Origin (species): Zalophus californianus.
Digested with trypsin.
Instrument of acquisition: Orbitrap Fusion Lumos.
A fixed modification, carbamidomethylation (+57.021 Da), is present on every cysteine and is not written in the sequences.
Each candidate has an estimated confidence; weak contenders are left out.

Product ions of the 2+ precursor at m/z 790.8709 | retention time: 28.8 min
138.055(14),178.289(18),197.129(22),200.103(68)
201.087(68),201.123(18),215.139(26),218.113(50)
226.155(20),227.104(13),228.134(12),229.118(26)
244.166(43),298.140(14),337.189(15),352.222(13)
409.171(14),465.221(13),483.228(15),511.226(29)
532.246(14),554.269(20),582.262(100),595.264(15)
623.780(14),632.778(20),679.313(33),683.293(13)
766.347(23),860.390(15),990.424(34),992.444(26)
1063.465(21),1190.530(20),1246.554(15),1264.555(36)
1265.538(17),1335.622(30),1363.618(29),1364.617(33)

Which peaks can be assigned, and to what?
218.113 -> y2 | 1335.622 -> y14 | 511.226 -> b5 | 582.262 -> b6 | 679.313 -> b7 | 766.347 -> b8 | 992.444 -> b10 | 1063.465 -> b11 | 532.246 -> b11++ | 1264.555 -> b14 | 632.778 -> b14++ | 1363.618 -> b15 | 200.103 -> y2-H2O | 201.087 -> y2-NH3 | 595.264 -> b13-H2O++ | 1246.554 -> b14-H2O | 623.780 -> b14-H2O++ | 483.228 -> a5 | 554.269 -> a6 | 227.104 -> internal PE | 228.134 -> internal VQ | 298.140 -> internal PEA | 1364.617 -> b15 isotope

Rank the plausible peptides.
ASSQHAPSPEAGSGVQA
ID confidence: firm, 99%
Alternatives: none found

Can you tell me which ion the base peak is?
Ion: b6. m/z: 582.262. Corresponds to the first 6 residues (ASSQHA), charge 1+.

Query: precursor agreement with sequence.
With a calculated m/z of 790.8686, the error comes to +2.9 ppm.